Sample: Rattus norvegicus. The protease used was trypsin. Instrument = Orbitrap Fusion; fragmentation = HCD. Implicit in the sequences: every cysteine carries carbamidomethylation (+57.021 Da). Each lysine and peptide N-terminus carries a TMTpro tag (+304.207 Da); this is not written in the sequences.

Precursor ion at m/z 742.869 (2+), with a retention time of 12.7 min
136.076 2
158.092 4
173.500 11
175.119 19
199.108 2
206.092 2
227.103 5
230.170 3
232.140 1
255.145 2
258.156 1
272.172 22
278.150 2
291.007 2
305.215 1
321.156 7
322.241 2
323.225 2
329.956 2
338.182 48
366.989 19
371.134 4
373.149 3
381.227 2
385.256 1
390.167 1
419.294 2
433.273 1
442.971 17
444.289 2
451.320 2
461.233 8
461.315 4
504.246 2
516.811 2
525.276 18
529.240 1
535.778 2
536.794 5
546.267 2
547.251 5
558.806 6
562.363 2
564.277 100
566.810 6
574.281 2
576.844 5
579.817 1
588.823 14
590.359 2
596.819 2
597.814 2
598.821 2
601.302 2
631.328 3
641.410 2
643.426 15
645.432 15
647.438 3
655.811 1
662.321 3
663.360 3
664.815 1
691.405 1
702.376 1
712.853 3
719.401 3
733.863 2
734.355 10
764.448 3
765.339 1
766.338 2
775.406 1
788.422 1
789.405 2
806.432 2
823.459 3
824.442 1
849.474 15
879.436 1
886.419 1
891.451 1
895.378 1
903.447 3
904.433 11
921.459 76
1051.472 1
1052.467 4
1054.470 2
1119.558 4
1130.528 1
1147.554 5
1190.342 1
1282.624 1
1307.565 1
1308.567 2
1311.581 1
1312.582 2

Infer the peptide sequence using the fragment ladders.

Precursor at m/z 742.869 and 2+, hence neutral mass 1483.723 Da.

y ladder (C-terminus first), start = water + proton (19.018):
y1 175.119: +156.101 = R
y2 338.182: +163.063 = Y
y4 564.277: +226.095 = possibly E + P
y6 766.338: +202.061 = possibly A + M, or D + S
y7 895.378: +129.040 = E
What is left from the last y ion to MH+: 589.35 = possibly E + R, or V + W, after taking off the terminal +304.21

Reading the b ions from the N-terminus, with a proton (1.007) as the start:
b1 461.315: +460.308 = R with the terminal +304.21
b2 590.359: +129.044 = E
b3 719.401: +129.042 = E
b4 806.432: +87.031 = S
b5 921.459: +115.027 = D
b7 1147.554: +226.095 = possibly E + P
Remaining mass between the last b ion and MH+ - H2O: 319.17 = possibly R + Y

Putting the steps together: REESD(226.095 Da)YR. This is not a full sequence.

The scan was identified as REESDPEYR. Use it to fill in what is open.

PE accounts for the 226.095 gap (calc. 226.095).
Whole peptide: calculated 1483.723 Da, measured 1483.723.

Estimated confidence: 99%
Peak annotations: 175.119 is y1+, 338.182 is y2+, 564.277 is y4+, 766.338 is y6+, 895.378 is y7+, 461.315 is b1+, 590.359 is b2+, 719.401 is b3+, 806.432 is b4+, 921.459 is b5+, 461.233 is b5++, 1147.554 is b7+, 574.281 is b7++, 655.811 is b8++, 158.092 is y1-NH3+, 321.156 is y2-NH3+, 546.267 is y4-H2O+, 547.251 is y4-NH3+, 702.376 is b3-NH3+, 788.422 is b4-H2O+, 789.405 is b4-NH3+, 903.447 is b5-H2O+, 904.433 is b5-NH3+, 1130.528 is b7-NH3+, 562.363 is a2+, 691.405 is a3+, 1119.558 is a7+, 733.863 is prec-H2O++, 734.355 is prec-NH3++, 199.108 is PE-CO internal, 227.103 is PE internal, 390.167 is PEY internal, 136.076 is Y immonium, 305.215 is whole tag